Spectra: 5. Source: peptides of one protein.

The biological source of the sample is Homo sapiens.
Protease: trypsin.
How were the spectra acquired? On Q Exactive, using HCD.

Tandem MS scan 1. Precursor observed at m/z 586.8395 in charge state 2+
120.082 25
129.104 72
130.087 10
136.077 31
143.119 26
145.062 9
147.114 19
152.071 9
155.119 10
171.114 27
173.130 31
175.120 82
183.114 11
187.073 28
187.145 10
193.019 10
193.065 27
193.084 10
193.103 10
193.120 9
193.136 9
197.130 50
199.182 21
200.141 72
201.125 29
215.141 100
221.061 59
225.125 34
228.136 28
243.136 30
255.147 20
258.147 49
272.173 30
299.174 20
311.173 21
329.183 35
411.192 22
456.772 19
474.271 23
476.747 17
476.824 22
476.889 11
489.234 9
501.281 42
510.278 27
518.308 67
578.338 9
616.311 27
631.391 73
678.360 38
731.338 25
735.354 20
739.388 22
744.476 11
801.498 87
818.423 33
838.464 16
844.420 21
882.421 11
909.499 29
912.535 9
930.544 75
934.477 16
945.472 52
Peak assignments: 175.12 -> y1, 215.14 -> a2, 225.13 -> b2-H2O, 243.14 -> b2, 411.19 -> b4-H2O, 456.77 -> y8-H2O++, 501.28 -> y4-NH3, 518.31 -> y4, 631.39 -> y5, 744.48 -> y6, 801.50 -> y7, 912.54 -> y8-H2O, 930.54 -> y8
Sequences that fit: {"ELEGLINTKR": 0.99}
Likely interfering peptide: NITLDDASAPR/2 at m/z 586.80, with 228.14 -> b2, 272.17 -> y2, 329.18 -> b3, 616.31 -> y6, 731.34 -> y7, 844.42 -> y8, 945.47 -> y9

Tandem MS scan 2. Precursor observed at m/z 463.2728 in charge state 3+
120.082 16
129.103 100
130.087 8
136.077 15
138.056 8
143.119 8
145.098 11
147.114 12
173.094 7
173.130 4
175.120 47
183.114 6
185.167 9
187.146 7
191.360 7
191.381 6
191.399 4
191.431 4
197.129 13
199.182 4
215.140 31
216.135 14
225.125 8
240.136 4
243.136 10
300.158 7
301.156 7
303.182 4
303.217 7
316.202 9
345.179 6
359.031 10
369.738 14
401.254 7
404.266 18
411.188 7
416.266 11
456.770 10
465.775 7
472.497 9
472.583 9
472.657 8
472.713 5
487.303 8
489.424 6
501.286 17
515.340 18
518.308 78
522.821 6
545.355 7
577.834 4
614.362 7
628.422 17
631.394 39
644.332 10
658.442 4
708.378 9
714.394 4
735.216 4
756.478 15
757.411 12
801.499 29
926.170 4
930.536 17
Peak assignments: 173.09 -> b3++, 175.12 -> y1, 215.14 -> int EL-CO, 216.14 -> b2, 225.13 -> int EL-H2O, 243.14 -> int EL, 300.16 -> int LEG, 303.22 -> y2, 316.20 -> y5++, 345.18 -> b3, 401.25 -> y7++, 404.27 -> y3, 456.77 -> y8-H2O++, 465.78 -> y8++, 501.29 -> y4-NH3, 518.31 -> y4, 577.83 -> y10-H2O++, 614.36 -> y5-NH3, 631.39 -> y5, 644.33 -> b6, 757.41 -> b7, 801.50 -> y7, 930.54 -> y8
Sequences that fit: {"SKELEGLINTKR": 0.99}

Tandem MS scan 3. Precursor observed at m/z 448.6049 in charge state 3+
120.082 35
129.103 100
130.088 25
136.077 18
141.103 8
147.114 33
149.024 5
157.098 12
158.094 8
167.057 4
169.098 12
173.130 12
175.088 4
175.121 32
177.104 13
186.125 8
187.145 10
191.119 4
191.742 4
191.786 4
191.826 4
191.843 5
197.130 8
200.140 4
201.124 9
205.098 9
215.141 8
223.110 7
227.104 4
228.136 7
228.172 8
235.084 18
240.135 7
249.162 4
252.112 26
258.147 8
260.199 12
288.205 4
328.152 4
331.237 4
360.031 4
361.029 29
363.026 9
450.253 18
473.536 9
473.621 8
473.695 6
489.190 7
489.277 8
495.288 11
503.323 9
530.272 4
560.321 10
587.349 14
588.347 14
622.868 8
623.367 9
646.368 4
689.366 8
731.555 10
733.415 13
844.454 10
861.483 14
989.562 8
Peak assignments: 129.10 -> a2, 130.09 -> y1-NH3, 147.11 -> y1, 157.10 -> b2, 228.17 -> a3, 260.20 -> y2, 331.24 -> y3, 495.29 -> y9++, 503.32 -> y5, 622.87 -> y12++, 623.37 -> y12++ M+1, 733.42 -> y7, 844.45 -> y8-NH3, 861.48 -> y8, 989.56 -> y9
Sequences that fit: {"VGVVKQTETAALK": 0.99}

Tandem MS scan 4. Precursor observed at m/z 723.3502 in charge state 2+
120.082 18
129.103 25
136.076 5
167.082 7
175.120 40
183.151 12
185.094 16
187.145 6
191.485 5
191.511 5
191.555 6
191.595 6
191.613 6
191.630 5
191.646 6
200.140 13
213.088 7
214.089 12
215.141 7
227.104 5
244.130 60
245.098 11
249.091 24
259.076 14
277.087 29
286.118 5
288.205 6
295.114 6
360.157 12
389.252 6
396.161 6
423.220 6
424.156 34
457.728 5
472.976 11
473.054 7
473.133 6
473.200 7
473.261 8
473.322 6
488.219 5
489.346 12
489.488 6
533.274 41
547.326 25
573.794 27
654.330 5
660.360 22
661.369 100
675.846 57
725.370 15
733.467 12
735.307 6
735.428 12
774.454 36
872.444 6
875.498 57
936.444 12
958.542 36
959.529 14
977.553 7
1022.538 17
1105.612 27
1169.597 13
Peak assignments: 120.08 -> immonium F, 175.12 -> y1, 187.15 -> int TI-CO, 213.09 -> b2-CH4SO, 215.14 -> int TI, 249.09 -> a2, 259.08 -> b2-H2O, 277.09 -> b2, 288.21 -> y2, 295.11 -> int FM(+15.99), 360.16 -> b3-CH4SO, 389.25 -> y3, 396.16 -> a3, 424.16 -> b3, 547.33 -> y5, 661.37 -> y6, 774.45 -> y7, 875.50 -> y8, 958.54 -> y9-CH4SO, 1022.54 -> y9, 1105.61 -> y10-CH4SO, 1169.60 -> y10
Sequences that fit: {"M(+15.99)EFM(+15.99)TINGTTLR": 0.99}

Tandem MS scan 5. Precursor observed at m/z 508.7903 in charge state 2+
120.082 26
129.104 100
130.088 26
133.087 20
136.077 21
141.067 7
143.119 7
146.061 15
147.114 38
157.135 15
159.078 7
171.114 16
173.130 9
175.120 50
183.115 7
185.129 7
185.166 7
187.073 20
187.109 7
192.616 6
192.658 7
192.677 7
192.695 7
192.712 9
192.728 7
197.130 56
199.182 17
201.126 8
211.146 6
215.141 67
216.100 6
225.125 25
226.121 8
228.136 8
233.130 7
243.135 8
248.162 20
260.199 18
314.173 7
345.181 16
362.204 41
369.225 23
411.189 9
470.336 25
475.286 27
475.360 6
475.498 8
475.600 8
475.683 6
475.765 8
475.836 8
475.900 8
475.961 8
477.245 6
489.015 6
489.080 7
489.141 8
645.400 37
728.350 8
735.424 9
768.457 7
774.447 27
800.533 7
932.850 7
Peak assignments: 129.10 -> y1-H2O, 130.09 -> y1-NH3, 147.11 -> y1, 215.14 -> a2, 225.13 -> b2-H2O, 243.14 -> b2, 248.16 -> y2, 345.18 -> y3-NH3, 362.20 -> y3, 411.19 -> b4-H2O, 475.29 -> y4, 645.40 -> y6, 774.45 -> y7
Sequences that fit: {"ELEGLINTK": 0.99}

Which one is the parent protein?
DNA mismatch repair protein Msh3 (MSH3, P20585).

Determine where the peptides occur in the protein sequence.
VGVVKQTETAALK (304-316), MEFMTINGTTLR (532-543), SKELEGLINTKR (1090-1101), ELEGLINTK (1092-1100), ELEGLINTKR (1092-1101).

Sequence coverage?
Coverage: 37 of 1137 residues, 3%.